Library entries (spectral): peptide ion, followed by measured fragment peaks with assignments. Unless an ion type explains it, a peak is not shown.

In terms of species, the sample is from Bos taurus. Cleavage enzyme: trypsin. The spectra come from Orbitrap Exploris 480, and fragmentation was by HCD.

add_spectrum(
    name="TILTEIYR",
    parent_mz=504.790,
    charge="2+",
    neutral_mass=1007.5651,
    data=[(136.0756, 7, "imm. Y"), (158.0924, 3, "y1-17"), (175.1187, 13, "y1"), (187.1438, 100, "a2"), (197.1281, 4, "b2-18"), (215.1388, 27, "b2"), (321.1554, 6, "y2-17"), (326.1711, 4, "int. LTE-18"), (338.1807, 3, "y2"), (344.1817, 4, "int. LTE"), (451.2651, 8, "y3"), (580.3083, 9, "y4"), (681.3563, 30, "y5"), (776.4309, 4, "y6-18"), (794.4403, 69, "y6")]
)
Probability correct: 99%

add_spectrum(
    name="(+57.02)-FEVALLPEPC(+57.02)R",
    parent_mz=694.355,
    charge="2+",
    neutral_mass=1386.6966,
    data=[(120.0807, 23, "imm. F"), (133.0429, 14, "imm. C(cam)"), (175.1188, 41, "y1"), (177.1021, 100, "a1"), (183.1491, 12, "int. LP-28"), (211.1440, 7, "int. LP"), (306.1446, 62, "a2"), (334.1396, 70, "b2"), (415.1756, 16, "y3-17"), (432.2020, 31, "y3"), (433.2076, 44, "b3"), (504.2458, 46, "b4"), (641.2722, 12, "y5-17"), (658.2977, 100, "y5"), (771.3818, 40, "y6"), (884.4655, 37, "y7"), (955.5034, 63, "y8"), (1054.5719, 64, "y9"), (1183.6115, 14, "y10")]
)
Probability correct: 90%